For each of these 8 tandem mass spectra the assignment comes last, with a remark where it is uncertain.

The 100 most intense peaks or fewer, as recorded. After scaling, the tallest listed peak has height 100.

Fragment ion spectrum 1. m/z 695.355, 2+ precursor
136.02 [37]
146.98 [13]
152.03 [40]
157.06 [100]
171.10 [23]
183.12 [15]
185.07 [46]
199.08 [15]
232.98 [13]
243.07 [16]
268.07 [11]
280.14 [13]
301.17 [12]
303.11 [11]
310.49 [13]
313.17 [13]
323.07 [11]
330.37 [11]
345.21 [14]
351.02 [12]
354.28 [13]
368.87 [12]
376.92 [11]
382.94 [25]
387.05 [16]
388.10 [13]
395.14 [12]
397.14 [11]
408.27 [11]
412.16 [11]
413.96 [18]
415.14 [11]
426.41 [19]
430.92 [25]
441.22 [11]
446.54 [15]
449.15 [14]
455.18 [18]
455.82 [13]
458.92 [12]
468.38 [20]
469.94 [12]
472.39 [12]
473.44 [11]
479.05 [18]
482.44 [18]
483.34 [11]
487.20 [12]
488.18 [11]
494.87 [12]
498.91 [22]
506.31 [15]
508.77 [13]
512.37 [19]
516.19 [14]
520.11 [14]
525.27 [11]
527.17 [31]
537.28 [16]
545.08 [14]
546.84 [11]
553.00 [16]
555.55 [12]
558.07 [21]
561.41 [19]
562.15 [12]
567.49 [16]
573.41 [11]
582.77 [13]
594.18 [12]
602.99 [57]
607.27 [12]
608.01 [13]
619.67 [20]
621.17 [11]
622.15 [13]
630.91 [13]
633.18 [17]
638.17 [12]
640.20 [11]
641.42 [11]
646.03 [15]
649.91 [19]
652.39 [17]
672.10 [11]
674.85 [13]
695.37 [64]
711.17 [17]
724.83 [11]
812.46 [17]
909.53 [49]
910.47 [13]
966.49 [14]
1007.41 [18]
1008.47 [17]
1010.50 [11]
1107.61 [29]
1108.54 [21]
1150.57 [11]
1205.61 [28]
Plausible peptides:
1. SPPTPTALLS[Phospho]PTK | highly likely, 90%
2. SPPTPTALLSPT[Phospho]K | less likely, 10%
The fragments leave the site open.
Modified residues: phosphorylation on S10
Formula: C59H101N14O22P
Calculated monoisotopic mass: 1388.6952 Da
Intensity explained: 26%
Species: Mus musculus
Annotated peaks under the best match:
* 146.98 = y1
* 157.06 = a2
* 185.07 = b2
* 345.21 = y3
* 512.37 = y4
* 527.17 = y5-H3PO4
* 602.99 = y12-H3PO4^2+
* 607.27 = y5-H2O
* 652.39 = b7
* 812.46 = y8-H3PO4
* 909.53 = y9-H3PO4
* 1007.41 = y9
* 1010.50 = y10-H3PO4
* 1107.61 = y11-H3PO4
* 1205.61 = y11

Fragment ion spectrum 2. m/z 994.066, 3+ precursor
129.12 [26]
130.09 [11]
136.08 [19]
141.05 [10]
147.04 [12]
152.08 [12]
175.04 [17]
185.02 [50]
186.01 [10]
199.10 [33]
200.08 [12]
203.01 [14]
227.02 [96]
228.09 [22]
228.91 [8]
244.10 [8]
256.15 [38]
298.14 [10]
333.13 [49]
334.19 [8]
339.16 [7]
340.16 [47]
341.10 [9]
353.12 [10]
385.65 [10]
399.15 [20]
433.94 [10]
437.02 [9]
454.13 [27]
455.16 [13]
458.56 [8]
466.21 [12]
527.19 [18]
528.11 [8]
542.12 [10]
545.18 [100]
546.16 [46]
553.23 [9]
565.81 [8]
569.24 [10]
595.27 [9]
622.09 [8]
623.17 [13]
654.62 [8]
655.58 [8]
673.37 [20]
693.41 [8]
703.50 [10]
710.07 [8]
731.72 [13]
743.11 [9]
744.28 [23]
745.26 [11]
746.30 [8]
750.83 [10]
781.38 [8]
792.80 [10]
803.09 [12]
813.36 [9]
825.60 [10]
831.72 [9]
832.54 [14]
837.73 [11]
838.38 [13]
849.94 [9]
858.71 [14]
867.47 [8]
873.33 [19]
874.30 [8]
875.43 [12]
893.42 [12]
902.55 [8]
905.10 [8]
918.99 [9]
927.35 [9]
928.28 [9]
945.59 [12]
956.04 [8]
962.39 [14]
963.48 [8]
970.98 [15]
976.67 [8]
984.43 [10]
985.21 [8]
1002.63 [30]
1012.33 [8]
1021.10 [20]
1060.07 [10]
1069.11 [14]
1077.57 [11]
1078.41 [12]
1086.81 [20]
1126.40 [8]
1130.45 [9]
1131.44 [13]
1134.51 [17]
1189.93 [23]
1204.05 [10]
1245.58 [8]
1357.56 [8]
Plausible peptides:
1. DSAPELNVS[Phospho]S[Phospho]SETEEDKEEAKPDGEK | about even, 40%
2. DSAPELNVS[Phospho]SS[Phospho]ETEEDKEEAKPDGEK | less likely, 30%
3. DSAPELNVSS[Phospho]S[Phospho]ETEEDKEEAKPDGEK | less likely, 15%
The fragments leave the site open.
Annotated peaks under the best match:
* 147.04 = y1
* 175.04 = a2
* 185.02 = b2-H2O
* 203.01 = b2
* 256.15 = b3-H2O
* 333.13 = y3
* 353.12 = b4-H2O
* 527.19 = y5-H2O
* 528.11 = y5-H2O isotope
* 545.18 = y5
* 546.16 = y5 isotope
* 595.27 = b6-H2O
* 673.37 = y6
* 744.28 = y7
* 745.26 = y7 isotope
* 803.09 = y14^2+
* 867.47 = y15^2+
* 873.33 = y8
* 874.30 = y8 isotope
* 945.59 = y17-H3PO4^2+ or b25^3+
* 956.04 = y25^3+
* 984.43 = y9-H2O
* 1002.63 = y9
* 1130.45 = y10
* 1245.58 = y11
* 1357.56 = y12-NH3

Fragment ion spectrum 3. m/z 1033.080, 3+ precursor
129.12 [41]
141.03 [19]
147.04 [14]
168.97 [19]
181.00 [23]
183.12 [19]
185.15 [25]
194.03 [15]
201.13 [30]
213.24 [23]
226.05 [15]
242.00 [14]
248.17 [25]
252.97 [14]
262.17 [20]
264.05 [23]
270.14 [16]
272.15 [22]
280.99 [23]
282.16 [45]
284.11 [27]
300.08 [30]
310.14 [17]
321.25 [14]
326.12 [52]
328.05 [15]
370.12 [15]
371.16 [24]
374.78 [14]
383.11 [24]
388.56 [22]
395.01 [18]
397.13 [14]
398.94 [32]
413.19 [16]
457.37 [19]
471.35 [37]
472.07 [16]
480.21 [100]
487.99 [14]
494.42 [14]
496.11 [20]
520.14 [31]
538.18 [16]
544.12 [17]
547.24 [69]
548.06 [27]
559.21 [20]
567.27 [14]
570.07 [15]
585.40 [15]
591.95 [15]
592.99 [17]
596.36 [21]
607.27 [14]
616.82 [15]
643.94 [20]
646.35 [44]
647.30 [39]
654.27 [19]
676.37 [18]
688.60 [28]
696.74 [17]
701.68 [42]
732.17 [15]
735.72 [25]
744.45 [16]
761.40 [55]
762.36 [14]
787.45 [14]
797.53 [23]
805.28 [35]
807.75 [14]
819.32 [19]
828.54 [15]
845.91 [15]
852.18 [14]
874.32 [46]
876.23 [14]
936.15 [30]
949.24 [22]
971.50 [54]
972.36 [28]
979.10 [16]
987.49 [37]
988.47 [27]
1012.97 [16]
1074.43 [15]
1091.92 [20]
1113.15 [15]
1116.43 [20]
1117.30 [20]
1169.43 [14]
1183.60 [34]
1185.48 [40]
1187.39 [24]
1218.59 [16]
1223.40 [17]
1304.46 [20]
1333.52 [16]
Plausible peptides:
1. RQFDEES[Phospho]LES[Phospho]FS[Phospho]SMPDPIDPTTVTK selected as M+1 | about even, 45%
2. RQFDEES[Phospho]LES[Phospho]FSS[Phospho]MPDPIDPTTVTK selected as M+1 | less likely, 35%
3. RQFDEES[Phospho]LESFS[Phospho]S[Phospho]MPDPIDPTTVTK selected as M+1 | less likely, 15%
The fragments leave the site open.
Species: Mus musculus
Annotated peaks under the best match:
* 129.12 = a1 or y1-H2O
* 147.04 = y1
* 248.17 = y2
* 494.42 = b8-H3PO4^2+
* 547.24 = b4
* 548.06 = b4 isotope
* 646.35 = y6
* 676.37 = b5
* 701.68 = y13^2+
* 761.40 = y7
* 762.36 = y7 isotope
* 805.28 = b6
* 874.32 = b7-H3PO4 or y8
* 971.50 = y9
* 987.49 = b8-H3PO4
* 988.47 = b8-H3PO4 isotope
* 1116.43 = b9-H3PO4
* 1183.60 = y11

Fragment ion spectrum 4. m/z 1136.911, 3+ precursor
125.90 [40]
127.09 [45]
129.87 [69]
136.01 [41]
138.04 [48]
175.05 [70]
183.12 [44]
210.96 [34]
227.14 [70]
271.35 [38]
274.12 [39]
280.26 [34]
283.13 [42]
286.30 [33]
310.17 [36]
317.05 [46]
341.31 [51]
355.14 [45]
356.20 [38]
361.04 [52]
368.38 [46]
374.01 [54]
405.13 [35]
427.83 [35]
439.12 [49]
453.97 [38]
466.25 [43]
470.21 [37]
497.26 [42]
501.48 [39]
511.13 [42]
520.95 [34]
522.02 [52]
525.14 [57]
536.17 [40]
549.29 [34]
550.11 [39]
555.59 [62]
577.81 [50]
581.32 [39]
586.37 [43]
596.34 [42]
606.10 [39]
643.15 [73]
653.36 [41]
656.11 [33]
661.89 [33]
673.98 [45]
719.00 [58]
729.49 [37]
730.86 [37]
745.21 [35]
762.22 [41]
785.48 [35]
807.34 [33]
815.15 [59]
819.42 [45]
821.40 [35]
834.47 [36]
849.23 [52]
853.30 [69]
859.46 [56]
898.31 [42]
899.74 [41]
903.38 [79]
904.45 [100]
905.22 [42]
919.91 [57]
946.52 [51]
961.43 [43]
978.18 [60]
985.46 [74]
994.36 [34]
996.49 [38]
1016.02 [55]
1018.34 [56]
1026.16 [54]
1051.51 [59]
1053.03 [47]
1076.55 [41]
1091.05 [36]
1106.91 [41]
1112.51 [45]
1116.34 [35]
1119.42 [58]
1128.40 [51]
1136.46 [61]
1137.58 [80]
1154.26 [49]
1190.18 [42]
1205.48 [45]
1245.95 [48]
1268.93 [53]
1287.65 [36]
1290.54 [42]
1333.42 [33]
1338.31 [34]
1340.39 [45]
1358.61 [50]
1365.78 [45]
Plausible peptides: unidentified

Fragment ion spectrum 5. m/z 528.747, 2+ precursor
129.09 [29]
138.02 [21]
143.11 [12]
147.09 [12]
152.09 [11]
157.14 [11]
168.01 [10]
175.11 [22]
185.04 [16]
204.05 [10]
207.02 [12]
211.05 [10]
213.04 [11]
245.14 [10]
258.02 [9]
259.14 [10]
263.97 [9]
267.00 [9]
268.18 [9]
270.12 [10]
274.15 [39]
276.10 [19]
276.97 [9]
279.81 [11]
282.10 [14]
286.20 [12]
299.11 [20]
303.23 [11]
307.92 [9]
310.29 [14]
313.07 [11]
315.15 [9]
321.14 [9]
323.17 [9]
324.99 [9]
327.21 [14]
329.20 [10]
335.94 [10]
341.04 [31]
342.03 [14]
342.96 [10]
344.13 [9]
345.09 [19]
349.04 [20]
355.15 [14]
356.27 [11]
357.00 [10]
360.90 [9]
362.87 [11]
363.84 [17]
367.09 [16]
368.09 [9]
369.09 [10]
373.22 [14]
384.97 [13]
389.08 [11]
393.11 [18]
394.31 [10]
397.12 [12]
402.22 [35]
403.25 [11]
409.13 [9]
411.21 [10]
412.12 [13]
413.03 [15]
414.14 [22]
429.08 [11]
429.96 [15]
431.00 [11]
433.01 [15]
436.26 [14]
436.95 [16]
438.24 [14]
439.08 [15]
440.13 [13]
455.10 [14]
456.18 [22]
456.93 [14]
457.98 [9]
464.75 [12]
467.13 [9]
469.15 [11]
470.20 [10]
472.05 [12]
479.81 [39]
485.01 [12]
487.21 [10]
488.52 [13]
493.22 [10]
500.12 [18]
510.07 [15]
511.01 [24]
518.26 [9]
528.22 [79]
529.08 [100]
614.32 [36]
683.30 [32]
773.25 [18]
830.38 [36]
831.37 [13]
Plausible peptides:
1. KFS[Phospho]PDVQR | almost certain, 99%
Modified residues: phosphorylation on S3
Formula: C43H70N13O16P
Calculated monoisotopic mass: 1055.4801 Da
Intensity explained: 20%
Species: Mus musculus
Annotated peaks:
* 157.14 = y1-H2O
* 175.11 = y1
* 258.02 = b2-H2O
* 259.14 = b2-NH3 or y4^2+
* 276.10 = b2
* 303.23 = y2
* 345.09 = b3-H3PO4
* 402.22 = y3
* 403.25 = y3 isotope
* 464.75 = y7^2+
* 479.81 = p-H3PO4^2+
* 614.32 = y5
* 683.30 = y6-H3PO4
* 830.38 = y7-H3PO4
* 831.37 = y7-H3PO4 isotope

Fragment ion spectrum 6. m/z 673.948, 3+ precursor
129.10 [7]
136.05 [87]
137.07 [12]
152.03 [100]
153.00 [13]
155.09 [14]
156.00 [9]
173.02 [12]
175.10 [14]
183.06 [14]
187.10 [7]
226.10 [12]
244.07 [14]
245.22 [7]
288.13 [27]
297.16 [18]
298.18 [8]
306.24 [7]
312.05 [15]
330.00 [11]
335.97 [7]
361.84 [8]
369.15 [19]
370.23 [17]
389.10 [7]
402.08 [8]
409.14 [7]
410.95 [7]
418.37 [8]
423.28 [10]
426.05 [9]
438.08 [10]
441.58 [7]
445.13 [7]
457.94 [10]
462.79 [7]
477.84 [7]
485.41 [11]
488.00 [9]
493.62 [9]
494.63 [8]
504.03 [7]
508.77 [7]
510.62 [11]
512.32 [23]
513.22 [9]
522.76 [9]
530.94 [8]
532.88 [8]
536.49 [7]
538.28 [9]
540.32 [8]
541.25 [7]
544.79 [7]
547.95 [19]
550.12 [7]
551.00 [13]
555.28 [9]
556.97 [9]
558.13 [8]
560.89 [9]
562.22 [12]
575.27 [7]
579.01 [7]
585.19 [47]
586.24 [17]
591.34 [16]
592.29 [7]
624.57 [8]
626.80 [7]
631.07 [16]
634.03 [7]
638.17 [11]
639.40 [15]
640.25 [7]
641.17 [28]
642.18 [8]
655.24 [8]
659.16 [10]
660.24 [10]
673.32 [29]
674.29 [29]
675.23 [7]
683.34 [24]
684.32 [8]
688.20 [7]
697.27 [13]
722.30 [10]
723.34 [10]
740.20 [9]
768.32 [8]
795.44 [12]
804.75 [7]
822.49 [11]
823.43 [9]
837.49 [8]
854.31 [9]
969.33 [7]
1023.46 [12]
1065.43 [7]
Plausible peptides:
1. EANELS[Phospho]DSAGEDHPAELR | more likely than not, 70%
2. EANELSDS[Phospho]AGEDHPAELR | less likely, 25%
The fragments leave the site open.
Species: Mus musculus
Annotated peaks under the best match:
* 173.02 = a2
* 175.10 = y1
* 183.06 = b2-H2O
* 288.13 = y2
* 297.16 = b3-H2O
* 361.84 = y6^2+
* 426.05 = b4-H2O
* 512.32 = y9^2+
* 547.95 = y10^2+
* 585.19 = y5
* 586.24 = y5 isotope
* 591.34 = y11^2+
* 722.30 = y6
* 837.49 = y7
* 1023.46 = y9

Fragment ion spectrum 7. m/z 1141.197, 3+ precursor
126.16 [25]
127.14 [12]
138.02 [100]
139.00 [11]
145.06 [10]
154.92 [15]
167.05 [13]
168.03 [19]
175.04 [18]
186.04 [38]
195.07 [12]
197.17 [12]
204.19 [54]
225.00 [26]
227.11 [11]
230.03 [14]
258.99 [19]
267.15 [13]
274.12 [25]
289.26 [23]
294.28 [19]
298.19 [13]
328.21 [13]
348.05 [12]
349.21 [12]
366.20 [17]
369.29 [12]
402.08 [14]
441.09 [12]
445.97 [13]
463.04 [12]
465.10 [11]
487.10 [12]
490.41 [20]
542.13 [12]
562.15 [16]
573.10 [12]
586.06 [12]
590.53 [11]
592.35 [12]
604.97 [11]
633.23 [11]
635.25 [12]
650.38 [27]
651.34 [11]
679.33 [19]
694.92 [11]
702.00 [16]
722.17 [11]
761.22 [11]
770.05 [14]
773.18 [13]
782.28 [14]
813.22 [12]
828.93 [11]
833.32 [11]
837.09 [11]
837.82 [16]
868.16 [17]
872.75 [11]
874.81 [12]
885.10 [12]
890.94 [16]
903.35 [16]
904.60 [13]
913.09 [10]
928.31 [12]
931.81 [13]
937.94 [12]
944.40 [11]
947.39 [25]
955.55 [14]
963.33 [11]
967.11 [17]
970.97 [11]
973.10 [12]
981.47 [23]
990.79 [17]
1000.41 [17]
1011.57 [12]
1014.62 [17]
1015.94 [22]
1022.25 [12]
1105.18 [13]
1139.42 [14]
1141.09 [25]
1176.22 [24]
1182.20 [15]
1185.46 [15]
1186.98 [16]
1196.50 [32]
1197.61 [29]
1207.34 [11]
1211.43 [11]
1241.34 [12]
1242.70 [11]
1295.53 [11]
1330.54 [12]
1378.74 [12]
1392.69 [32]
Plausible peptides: no confident match

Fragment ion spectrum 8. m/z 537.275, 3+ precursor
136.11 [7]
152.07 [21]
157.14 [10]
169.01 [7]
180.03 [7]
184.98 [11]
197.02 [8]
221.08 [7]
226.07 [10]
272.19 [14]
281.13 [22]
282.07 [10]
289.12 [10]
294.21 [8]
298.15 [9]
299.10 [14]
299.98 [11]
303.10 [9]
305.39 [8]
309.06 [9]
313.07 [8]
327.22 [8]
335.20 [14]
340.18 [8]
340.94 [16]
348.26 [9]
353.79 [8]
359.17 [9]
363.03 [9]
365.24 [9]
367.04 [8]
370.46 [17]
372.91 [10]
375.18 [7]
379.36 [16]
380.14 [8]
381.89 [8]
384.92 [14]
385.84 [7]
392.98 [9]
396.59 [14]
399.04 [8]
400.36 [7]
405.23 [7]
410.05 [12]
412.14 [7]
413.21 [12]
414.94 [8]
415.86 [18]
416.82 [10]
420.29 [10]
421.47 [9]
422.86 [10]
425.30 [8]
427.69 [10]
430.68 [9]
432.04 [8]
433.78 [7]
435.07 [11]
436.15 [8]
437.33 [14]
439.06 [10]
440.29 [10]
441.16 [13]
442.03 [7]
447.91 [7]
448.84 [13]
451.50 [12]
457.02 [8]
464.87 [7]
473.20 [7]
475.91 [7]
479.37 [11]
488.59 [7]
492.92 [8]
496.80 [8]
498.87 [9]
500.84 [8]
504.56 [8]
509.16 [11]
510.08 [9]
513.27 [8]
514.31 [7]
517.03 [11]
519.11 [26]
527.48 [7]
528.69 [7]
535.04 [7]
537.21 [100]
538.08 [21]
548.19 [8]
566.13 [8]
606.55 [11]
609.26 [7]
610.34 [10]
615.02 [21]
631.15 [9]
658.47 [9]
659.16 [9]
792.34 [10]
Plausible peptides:
1. VPSPGGPQLS[Phospho]PQLPR | almost certain, 99%
Modified residues: phosphorylation on S10
Formula: C68H113N20O23P
Calculated monoisotopic mass: 1608.8025 Da
Intensity explained: 3%
Species: Mus musculus
Annotated peaks:
* 169.01 = a2
* 272.19 = y2
* 513.27 = y4
* 610.34 = y5

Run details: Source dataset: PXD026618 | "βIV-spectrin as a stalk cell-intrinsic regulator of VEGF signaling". The sample material stems from Mus musculus. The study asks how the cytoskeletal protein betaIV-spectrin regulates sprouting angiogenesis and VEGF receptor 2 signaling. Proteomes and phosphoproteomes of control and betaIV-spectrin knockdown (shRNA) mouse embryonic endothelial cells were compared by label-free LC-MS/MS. Mass spectrometer used: Orbitrap Fusion Lumos. Fragment m/z values are accurate only to about 0.5.